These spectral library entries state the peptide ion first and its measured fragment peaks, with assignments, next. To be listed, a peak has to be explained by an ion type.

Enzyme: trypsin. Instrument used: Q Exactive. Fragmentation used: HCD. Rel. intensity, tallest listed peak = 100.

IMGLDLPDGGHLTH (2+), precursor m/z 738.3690
110.072 → 19 immonium H,
156.077 → 14 y_1,
217.137 → 45 a_2,
245.132 → 23 b_2,
257.126 → 7 y_2,
286.140 → 22 int(GLD),
302.154 → 43 b_3,
399.223 → 9 int(GLDL),
417.184 → 17 int(MGLD),
502.272 → 7 a_5,
530.266 → 16 b_5,
577.275 → 19 int(PDGGHL),
621.315 → 40 y_6,
736.342 → 10 y_7,
833.392 → 100 y_8,
946.473 → 24 y_9,
1061.504 → 26 y_10,
1231.611 → 24 y_12
Estimated confidence: 99%

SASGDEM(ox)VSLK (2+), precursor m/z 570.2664
117.066 → 5 int(SG-CO),
129.103 → 9 y_1-H2O,
130.087 → 7 y_1-NH3,
131.082 → 100 a_2,
145.061 → 16 int(SG),
147.113 → 19 y_1,
159.077 → 61 b_2,
246.108 → 9 b_3,
260.088 → 9 int(SGD),
260.198 → 6 y_2,
347.230 → 23 y_3,
446.298 → 10 y_4,
482.230 → 9 y_9-H2O 2+,
491.235 → 9 y_9 2+,
517.747 → 4 y_10-H2O 2+,
561.263 → 3 precursor-H2O 2+,
561.764 → 4 precursor-H2O 2+ M+1,
593.331 → 14 y_5,
658.378 → 5 y_6-CH4SO,
722.382 → 16 y_6,
830.423 → 16 y_8-CH4SO,
837.403 → 18 y_7,
894.425 → 29 y_8,
917.460 → 32 y_9-CH4SO,
981.458 → 49 y_9
Estimated confidence: 99%